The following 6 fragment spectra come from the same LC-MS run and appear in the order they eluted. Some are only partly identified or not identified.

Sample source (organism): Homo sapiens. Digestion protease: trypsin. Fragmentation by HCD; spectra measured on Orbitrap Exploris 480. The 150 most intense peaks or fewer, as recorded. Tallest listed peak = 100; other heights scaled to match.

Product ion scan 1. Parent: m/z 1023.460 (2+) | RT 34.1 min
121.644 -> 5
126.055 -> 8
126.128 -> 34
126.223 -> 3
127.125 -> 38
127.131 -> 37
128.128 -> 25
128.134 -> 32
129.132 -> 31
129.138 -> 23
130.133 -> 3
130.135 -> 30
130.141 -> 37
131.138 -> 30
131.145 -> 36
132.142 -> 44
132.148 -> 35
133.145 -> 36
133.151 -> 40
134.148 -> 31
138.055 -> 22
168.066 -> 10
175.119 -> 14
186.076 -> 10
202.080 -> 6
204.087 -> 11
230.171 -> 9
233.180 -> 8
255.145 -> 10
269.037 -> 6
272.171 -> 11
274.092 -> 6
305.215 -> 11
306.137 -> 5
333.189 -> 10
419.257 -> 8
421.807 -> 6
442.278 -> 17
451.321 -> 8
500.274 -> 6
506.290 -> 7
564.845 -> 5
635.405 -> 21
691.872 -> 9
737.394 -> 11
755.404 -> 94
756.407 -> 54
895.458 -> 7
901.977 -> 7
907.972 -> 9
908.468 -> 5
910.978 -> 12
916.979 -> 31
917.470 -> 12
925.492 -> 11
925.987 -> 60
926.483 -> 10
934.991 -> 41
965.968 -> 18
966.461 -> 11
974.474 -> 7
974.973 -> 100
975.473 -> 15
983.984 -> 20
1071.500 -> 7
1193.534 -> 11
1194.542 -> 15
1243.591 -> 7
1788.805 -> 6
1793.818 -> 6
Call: [+304.2071]-NSS[+79.9663]SAGSGSGDPSEGLPR
Confidence in the match: 45%
Also possible: [+304.2071]-NSSS[+79.9663]AGSGSGDPSEGLPR, probability 30%; [+304.2071]-NSSSAGS[+79.9663]GSGDPSEGLPR, probability 10%
Marked peaks (first sequence): 755.404 y7 | 756.407 y7 isotope | 132.142 reporter | 133.151 reporter | 127.125 reporter | 130.141 reporter | 127.131 reporter | 131.145 reporter | 133.145 reporter | 132.148 reporter | 126.128 reporter | 128.134 reporter | 134.148 reporter | 129.132 reporter | 130.135 reporter | 131.138 reporter | 128.128 reporter | 129.138 reporter | 442.278 y4 | 1194.542 b11-H3PO4 isotope | 175.119 y1 | 737.394 y7-H2O | 305.215 intact tag | 272.171 y2 | 1193.534 b11-H3PO4 | 255.145 y2-NH3 | 419.257 b1 | 974.474 p-H3PO4²⁺ | 506.290 b2 | 1071.500 y11 | 130.133 reporter

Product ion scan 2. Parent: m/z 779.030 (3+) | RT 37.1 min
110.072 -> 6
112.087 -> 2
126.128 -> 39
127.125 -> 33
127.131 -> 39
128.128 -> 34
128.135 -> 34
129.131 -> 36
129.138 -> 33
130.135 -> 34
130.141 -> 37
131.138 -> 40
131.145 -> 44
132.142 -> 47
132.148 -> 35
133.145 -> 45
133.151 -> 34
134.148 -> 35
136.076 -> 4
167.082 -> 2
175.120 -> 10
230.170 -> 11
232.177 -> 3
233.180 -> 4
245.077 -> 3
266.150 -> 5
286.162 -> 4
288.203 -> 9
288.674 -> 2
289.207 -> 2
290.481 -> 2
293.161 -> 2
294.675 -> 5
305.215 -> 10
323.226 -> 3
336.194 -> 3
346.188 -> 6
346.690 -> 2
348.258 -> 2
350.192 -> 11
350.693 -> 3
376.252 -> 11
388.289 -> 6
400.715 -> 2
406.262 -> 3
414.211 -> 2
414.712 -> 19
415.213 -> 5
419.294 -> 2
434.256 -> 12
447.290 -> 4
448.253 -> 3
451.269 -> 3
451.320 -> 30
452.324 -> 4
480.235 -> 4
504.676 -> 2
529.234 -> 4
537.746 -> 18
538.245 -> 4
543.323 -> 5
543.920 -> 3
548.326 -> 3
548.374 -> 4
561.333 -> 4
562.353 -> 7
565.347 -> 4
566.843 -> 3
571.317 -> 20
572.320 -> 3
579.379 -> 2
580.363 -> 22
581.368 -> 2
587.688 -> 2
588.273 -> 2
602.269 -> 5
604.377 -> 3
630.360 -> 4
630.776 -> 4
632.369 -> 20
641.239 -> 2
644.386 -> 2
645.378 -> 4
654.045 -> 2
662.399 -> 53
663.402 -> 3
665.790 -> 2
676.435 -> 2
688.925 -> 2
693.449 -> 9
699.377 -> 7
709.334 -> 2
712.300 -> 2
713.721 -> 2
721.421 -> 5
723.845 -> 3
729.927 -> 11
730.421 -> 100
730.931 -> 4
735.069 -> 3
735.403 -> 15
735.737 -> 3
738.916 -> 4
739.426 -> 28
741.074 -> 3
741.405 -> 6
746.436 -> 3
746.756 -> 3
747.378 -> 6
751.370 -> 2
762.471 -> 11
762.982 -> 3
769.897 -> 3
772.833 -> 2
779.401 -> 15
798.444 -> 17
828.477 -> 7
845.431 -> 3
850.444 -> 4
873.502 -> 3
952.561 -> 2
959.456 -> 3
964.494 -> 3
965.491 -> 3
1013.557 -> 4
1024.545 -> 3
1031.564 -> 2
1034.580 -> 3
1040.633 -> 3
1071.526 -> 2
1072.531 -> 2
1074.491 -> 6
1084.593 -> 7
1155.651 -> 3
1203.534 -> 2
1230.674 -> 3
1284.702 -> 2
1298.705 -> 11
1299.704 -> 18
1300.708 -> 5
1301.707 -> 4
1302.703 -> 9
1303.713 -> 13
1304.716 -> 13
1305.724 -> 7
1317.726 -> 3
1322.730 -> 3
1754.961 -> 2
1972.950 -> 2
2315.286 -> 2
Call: [+304.2071]-EHQEMDEGSQS[+79.9663]LEK[+304.2071]
Confidence in the match: 90%
Also possible: [+304.2071]-EHQEMDEGS[+79.9663]QSLEK[+304.2071], probability 10%
Molecular formula: C81[13C]14H154N21[15N]4O38PS
Calculated mass: 2334.0696 Da
Marked peaks (first sequence): 132.142 reporter | 133.145 reporter | 131.145 reporter | 131.138 reporter | 126.128 reporter | 127.131 reporter | 130.141 reporter | 129.131 reporter | 132.148 reporter | 134.148 reporter | 128.128 reporter | 128.135 reporter | 133.151 reporter | 130.135 reporter | 127.125 reporter | 129.138 reporter | 451.320 y1 | 580.363 y2 | 571.317 b2 | 414.712 b4²⁺ | 537.746 b6²⁺ | 434.256 b1 | 762.471 y4-H3PO4 | 350.192 b3²⁺ | 305.215 intact tag | 693.449 y3 | 699.377 b3 | 562.353 y2-H2O | 110.072 imm(H) | 1074.491 b6 | 543.323 a2 | 602.269 b7²⁺ | 415.213 b4²⁺ isotope | 452.324 y1 isotope | 529.234 b6-NH3²⁺ | 480.235 b5²⁺ | 630.776 b8²⁺ | 538.245 b6²⁺ isotope | 286.162 b2²⁺ | 572.320 b2 isotope | 350.693 b3²⁺ isotope | 959.456 b5 | 406.262 a1 | 1034.580 y7-H3PO4 | 665.790 b9-NH3²⁺ | 1203.534 b7 | 772.833 b11-H3PO4²⁺ | 581.368 y2 isotope

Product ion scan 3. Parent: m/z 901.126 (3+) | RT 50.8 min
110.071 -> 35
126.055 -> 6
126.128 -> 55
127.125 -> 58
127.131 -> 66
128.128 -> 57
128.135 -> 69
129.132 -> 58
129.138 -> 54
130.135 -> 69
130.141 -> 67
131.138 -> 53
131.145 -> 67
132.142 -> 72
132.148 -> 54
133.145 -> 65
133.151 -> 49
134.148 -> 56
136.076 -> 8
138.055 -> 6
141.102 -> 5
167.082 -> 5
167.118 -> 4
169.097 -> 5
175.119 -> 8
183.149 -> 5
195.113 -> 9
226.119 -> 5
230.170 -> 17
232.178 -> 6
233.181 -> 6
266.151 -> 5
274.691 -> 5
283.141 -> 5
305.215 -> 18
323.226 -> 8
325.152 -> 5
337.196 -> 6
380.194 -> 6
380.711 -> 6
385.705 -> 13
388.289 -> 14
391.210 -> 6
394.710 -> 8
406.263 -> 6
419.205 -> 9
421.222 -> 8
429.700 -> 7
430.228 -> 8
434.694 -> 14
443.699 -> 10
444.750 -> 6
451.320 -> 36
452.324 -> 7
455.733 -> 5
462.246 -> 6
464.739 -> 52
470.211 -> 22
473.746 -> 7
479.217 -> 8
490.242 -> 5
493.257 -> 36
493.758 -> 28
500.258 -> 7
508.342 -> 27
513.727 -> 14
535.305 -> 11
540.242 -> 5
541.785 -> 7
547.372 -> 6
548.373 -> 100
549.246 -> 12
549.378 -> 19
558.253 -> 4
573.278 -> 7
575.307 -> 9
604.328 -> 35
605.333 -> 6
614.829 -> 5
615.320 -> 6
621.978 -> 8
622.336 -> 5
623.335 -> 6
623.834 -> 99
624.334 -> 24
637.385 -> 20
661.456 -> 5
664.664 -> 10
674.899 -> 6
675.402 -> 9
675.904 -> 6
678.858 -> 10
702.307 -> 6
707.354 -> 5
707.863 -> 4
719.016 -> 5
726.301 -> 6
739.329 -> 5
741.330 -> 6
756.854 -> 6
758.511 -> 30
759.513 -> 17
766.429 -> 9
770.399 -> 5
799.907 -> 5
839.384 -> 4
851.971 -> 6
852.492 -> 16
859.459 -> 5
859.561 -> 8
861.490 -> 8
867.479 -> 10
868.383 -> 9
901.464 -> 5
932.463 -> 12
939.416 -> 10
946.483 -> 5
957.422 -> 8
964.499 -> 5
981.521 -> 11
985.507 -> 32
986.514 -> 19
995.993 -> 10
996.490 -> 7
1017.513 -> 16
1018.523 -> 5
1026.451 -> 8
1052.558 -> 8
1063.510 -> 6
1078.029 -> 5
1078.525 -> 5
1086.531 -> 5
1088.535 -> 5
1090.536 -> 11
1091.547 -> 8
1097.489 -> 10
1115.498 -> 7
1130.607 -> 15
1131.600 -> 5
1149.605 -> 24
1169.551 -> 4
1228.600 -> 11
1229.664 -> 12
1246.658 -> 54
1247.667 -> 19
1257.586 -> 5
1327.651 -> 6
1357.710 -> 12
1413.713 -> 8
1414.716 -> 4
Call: [+304.2071]-TES[+79.9663]PSASALVQPPANTEEGK[+304.2071]
Confidence in the match: 99%
Molecular formula: C100[13C]14H188N25[15N]4O43P
Calculated mass: 2700.3505 Da
Marked peaks: 623.834 y9²⁺ | 132.142 reporter | 128.135 reporter | 130.135 reporter | 131.145 reporter | 130.141 reporter | 127.131 reporter | 133.145 reporter | 127.125 reporter | 129.132 reporter | 128.128 reporter | 134.148 reporter | 126.128 reporter | 1246.658 y9 | 129.138 reporter | 132.148 reporter | 131.138 reporter | 133.151 reporter | 451.320 y1 | 604.328 b3-H3PO4 | 508.342 y2 | 1149.605 y8 | 624.334 y9²⁺ isotope | 637.385 y3 | 1247.667 y9 isotope | 305.215 intact tag | 1017.513 b8-H3PO4 | 1130.607 b9-H3PO4 | 1229.664 b10-H3PO4 | 535.305 b2 | 981.521 y6 | 1097.489 b8-H2O | 939.416 b6-H2O | 867.479 y5 | 678.858 y10-H2O²⁺ | 575.307 y8²⁺ | 766.429 y4 | 868.383 b5-H2O | 1026.451 b7-H2O | 1052.558 y7 | 957.422 b6 | 452.324 y1 isotope | 1115.498 b8 | 406.263 b1 | 702.307 b3 | 380.194 PPAN internal | 615.320 y9-NH3²⁺ | 1327.651 b10 | 605.333 b3-H3PO4 isotope | 266.151 PPA internal | 283.141 PAN internal | 859.459 b6-H3PO4 | 1018.523 b8-H3PO4 isotope | 964.499 y6-NH3 | 614.829 y9-H2O²⁺ | 946.483 b7-H3PO4

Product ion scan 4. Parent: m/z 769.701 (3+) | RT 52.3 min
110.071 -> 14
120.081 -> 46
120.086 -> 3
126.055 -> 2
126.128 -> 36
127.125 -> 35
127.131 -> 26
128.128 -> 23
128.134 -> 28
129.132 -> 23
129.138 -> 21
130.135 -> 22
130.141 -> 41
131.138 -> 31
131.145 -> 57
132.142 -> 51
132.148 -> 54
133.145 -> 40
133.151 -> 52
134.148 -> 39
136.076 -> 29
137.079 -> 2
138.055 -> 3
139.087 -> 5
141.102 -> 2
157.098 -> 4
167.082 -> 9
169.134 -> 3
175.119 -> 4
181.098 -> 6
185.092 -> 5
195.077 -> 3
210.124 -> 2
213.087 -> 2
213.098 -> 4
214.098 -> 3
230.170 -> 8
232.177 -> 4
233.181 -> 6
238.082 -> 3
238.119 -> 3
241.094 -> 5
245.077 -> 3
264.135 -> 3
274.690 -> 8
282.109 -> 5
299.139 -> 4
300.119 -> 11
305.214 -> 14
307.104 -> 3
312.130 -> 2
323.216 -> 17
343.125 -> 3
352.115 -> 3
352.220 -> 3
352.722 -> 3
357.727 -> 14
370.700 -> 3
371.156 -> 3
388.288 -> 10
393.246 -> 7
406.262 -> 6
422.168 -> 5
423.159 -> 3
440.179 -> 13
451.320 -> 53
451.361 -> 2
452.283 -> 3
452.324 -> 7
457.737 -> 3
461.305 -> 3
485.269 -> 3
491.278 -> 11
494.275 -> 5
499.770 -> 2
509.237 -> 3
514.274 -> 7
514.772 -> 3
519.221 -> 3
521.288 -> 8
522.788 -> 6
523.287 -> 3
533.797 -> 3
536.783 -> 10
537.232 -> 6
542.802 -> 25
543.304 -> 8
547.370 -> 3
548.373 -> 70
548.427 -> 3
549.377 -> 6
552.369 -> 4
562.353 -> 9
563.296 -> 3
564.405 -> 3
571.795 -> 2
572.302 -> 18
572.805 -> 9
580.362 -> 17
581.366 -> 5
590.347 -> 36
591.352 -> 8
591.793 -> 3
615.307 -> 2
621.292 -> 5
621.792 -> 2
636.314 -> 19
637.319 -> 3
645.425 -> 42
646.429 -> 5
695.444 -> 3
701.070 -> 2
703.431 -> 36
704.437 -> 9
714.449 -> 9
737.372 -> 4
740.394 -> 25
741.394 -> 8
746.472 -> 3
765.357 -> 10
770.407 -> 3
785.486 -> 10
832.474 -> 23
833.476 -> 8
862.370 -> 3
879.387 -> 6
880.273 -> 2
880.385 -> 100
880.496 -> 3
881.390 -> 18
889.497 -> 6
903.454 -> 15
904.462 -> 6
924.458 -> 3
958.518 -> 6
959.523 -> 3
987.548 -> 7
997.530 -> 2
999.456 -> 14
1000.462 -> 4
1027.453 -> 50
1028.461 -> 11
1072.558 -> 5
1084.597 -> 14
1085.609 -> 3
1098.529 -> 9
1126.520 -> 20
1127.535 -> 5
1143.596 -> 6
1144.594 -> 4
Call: [+304.2071]-GEVLEGS[+79.9663]NAYYC[+57.0215]EK[+304.2071]
Confidence in the match: 99%
Molecular formula: C85[13C]14H154N19[15N]4O35PS
Calculated mass: 2306.0787 Da
Marked peaks: 131.145 reporter | 132.148 reporter | 451.320 y1 | 133.151 reporter | 132.142 reporter | 130.141 reporter | 133.145 reporter | 134.148 reporter | 590.347 b3 | 703.431 b4 | 126.128 reporter | 127.125 reporter | 131.138 reporter | 136.076 imm(Y) | 128.134 reporter | 127.131 reporter | 740.394 y3 | 128.128 reporter | 832.474 b5 | 129.132 reporter | 130.135 reporter | 129.138 reporter | 580.362 y2 | 903.454 y4 | 305.214 intact tag | 491.278 b2 | 562.353 a3 | 704.437 b4 isotope | 741.394 y3 isotope | 833.476 b5 isotope | 591.352 b3 isotope | 452.324 y1 isotope | 904.462 y4 isotope | 958.518 b7-H3PO4 | 1143.596 b9-H3PO4 | 889.497 b6 | 581.366 y2 isotope | 1072.558 b8-H3PO4 | 1144.594 b9-H3PO4 isotope | 959.523 b7-H3PO4 isotope | 370.700 y3²⁺ | 137.079 imm(Y) isotope

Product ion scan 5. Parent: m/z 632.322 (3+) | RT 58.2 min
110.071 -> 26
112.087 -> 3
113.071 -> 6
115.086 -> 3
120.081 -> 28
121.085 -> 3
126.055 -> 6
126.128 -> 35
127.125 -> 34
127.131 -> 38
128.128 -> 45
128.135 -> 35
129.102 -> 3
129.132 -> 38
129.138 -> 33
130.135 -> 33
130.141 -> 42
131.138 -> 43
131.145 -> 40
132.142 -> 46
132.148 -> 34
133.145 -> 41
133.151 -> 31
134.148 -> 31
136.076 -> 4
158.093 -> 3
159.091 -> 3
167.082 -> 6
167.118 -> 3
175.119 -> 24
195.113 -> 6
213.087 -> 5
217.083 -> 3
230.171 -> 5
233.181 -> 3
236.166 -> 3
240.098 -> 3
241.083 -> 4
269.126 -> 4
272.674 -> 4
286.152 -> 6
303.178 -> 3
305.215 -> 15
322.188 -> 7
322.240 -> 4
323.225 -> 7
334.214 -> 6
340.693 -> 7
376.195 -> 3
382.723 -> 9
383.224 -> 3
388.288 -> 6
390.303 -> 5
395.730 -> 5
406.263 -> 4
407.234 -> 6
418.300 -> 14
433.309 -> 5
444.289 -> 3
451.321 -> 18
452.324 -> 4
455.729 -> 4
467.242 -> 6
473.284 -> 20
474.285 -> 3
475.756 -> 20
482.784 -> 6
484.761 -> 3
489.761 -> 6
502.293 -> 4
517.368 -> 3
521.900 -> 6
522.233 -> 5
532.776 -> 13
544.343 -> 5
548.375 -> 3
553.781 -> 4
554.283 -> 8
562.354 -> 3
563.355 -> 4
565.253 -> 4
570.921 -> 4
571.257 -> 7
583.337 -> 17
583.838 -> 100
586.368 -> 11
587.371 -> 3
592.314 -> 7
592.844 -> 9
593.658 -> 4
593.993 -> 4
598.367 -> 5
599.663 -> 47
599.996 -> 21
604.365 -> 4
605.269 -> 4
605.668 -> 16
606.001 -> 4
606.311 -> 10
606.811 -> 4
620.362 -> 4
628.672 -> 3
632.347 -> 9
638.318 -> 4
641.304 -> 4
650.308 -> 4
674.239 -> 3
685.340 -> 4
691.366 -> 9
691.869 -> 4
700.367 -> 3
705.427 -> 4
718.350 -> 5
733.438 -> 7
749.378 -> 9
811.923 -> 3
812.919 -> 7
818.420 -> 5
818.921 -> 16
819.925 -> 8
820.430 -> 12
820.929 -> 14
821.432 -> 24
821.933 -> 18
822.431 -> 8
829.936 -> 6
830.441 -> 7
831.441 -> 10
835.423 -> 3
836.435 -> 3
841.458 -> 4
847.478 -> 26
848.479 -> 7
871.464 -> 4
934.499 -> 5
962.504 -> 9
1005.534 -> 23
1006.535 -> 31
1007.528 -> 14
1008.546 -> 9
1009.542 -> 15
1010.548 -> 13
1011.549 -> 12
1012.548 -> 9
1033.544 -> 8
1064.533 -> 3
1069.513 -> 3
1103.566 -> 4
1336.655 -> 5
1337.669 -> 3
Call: [+304.2071]-RSFS[+79.9663]ADNFIGIQR
Confidence in the match: 75%
Also possible: [+304.2071]-RS[+79.9663]FSADNFIGIQR, probability 20%
Marked peaks (first sequence): 599.663 p-H3PO4³⁺ | 132.142 reporter | 128.128 reporter | 131.138 reporter | 130.141 reporter | 133.145 reporter | 131.145 reporter | 127.131 reporter | 129.132 reporter | 126.128 reporter | 128.135 reporter | 127.125 reporter | 132.148 reporter | 130.135 reporter | 129.138 reporter | 134.148 reporter | 133.151 reporter | 120.081 imm(F) | 847.478 y7 | 175.119 y1 | 599.996 p-H3PO4³⁺ isotope | 473.284 y4 | 475.756 b6-H3PO4²⁺ | 305.215 intact tag | 532.776 b7-H3PO4²⁺ | 586.368 y5 | 606.311 b8-H3PO4²⁺ | 382.723 b4-H3PO4²⁺ | 691.366 b10-H3PO4²⁺ | 962.504 y8 | 1033.544 y9 | 848.479 y7 isotope | 733.438 y6 | 286.152 y2-NH3 | 1336.655 y12-H3PO4 | 606.811 b8-H3PO4²⁺ isotope | 691.869 b10-H3PO4²⁺ isotope | 158.093 y1-NH3 | 587.371 y5 isotope | 121.085 imm(F) isotope | 383.224 b4-H3PO4²⁺ isotope | 112.087 imm(R-NH3) | 1337.669 y12-H3PO4 isotope | 303.178 y2 | 474.285 y4 isotope

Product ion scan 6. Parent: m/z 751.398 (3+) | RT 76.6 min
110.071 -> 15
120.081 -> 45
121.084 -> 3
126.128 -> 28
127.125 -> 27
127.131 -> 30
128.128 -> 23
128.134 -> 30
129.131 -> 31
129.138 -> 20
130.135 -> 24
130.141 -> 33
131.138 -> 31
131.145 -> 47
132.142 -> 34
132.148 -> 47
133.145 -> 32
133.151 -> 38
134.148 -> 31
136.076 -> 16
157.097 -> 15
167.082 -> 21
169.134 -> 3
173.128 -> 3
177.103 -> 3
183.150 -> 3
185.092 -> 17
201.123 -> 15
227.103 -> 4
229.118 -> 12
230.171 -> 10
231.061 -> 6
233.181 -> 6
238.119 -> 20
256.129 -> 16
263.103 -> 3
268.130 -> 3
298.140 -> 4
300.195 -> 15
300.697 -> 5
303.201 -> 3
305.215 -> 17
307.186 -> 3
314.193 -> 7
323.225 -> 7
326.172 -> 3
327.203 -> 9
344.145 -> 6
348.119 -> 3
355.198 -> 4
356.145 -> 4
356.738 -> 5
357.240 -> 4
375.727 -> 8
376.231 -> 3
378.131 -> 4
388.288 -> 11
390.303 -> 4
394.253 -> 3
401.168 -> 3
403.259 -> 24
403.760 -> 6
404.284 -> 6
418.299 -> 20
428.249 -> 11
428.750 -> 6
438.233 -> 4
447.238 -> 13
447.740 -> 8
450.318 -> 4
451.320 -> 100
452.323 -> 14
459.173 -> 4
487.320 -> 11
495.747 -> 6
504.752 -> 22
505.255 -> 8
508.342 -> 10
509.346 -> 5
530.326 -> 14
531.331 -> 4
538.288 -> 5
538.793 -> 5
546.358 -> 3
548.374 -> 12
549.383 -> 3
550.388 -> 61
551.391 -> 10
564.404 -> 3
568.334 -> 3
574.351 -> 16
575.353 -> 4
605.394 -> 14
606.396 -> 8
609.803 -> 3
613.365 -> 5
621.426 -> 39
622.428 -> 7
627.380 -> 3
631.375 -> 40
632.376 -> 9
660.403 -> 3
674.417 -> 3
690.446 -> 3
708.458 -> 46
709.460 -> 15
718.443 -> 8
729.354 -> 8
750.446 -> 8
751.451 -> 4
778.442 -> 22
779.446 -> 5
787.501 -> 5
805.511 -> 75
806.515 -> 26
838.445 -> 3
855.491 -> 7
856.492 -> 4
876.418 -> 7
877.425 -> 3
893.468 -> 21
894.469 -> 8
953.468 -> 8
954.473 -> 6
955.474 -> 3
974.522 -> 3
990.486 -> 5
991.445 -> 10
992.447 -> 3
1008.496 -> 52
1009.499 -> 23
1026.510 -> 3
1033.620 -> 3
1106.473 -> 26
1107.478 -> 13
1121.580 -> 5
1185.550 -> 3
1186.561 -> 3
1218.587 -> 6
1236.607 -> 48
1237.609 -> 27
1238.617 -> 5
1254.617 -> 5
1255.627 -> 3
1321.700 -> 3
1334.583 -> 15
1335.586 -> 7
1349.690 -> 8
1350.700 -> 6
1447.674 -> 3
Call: [+304.2071]-LS[+79.9663]SGFDDIDLPSAVK[+304.2071]
Confidence in the match: 65%
Also possible: [+304.2071]-LSS[+79.9663]GFDDIDLPSAVK[+304.2071], probability 30%
Marked peaks (first sequence): 451.320 y1 | 805.511 y5 | 550.388 y2 | 1008.496 b7-H3PO4 | 1236.607 b9-H3PO4 | 131.145 reporter | 132.148 reporter | 708.458 y4 | 120.081 imm(F) | 631.375 y9²⁺ | 621.426 y3 | 133.151 reporter | 132.142 reporter | 130.141 reporter | 133.145 reporter | 134.148 reporter | 129.131 reporter | 131.138 reporter | 127.131 reporter | 128.134 reporter | 126.128 reporter | 1237.609 b9-H3PO4 isotope | 127.125 reporter | 1106.473 b7 | 806.515 y5 isotope | 130.135 reporter | 403.259 y5²⁺ | 128.128 reporter | 1009.499 b7-H3PO4 isotope | 778.442 b5-H3PO4 | 893.468 b6-H3PO4 | 167.082 PS-H2O internal | 418.299 b1 | 238.119 PSA-H2O internal | 129.138 reporter | 305.215 intact tag | 185.092 PS internal | 256.129 PSA internal | 574.351 b3-H3PO4 | 157.097 PS-CO internal | 1334.583 b9 | 709.460 y4 isotope | 201.123 DI-CO internal | 452.323 y1 isotope | 1107.478 b7 isotope | 229.118 DI internal | 487.320 b2-H3PO4 | 551.391 y2 isotope | 991.445 b6 | 894.469 b6-H3PO4 isotope | 729.354 b4 | 1349.690 b10-H3PO4 | 876.418 b5 | 1335.586 b9 isotope | 622.428 y3 isotope | 344.145 DDI internal | 403.760 y5²⁺ isotope | 1350.700 b10-H3PO4 isotope | 231.061 DD internal | 1238.617 b9-H3PO4 2nd isotope | 779.446 b5-H3PO4 isotope | 787.501 y5-H2O | 1121.580 b8-H3PO4 | 459.173 DDID internal | 378.131 FDD internal | 390.303 a1 | 355.198 PSAV internal | 575.353 b3-H3PO4 isotope | 121.084 imm(F) isotope | 992.447 b6 isotope | 1033.620 y7 | 877.425 b5 isotope | 690.446 y4-H2O | 263.103 FD internal | 1447.674 b10 | 394.253 y5-H2O²⁺ | 326.172 DLP internal